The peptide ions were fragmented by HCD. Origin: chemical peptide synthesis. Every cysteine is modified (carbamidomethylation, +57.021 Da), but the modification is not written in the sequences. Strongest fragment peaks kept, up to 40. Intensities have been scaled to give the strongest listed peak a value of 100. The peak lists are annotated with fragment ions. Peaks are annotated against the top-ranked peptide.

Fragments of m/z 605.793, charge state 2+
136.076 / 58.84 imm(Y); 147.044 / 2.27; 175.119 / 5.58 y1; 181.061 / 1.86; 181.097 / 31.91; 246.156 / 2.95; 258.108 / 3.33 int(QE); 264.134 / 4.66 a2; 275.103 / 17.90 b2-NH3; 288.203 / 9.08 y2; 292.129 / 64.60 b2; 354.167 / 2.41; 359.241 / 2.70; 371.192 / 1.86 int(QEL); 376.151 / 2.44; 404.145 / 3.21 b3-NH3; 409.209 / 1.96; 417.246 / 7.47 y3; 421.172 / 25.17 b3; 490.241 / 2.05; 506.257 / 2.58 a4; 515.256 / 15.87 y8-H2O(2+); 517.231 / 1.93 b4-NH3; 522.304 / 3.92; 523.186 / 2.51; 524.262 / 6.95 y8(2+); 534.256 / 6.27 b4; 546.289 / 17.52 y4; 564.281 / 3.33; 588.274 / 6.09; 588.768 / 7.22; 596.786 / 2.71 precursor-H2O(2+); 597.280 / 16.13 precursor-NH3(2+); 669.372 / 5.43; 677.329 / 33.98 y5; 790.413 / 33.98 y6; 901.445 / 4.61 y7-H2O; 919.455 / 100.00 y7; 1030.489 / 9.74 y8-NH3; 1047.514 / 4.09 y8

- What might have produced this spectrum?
  YQELMEELR - 0.99

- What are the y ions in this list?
  y1, y2, y3, y4, y5, y6, y7 and y8.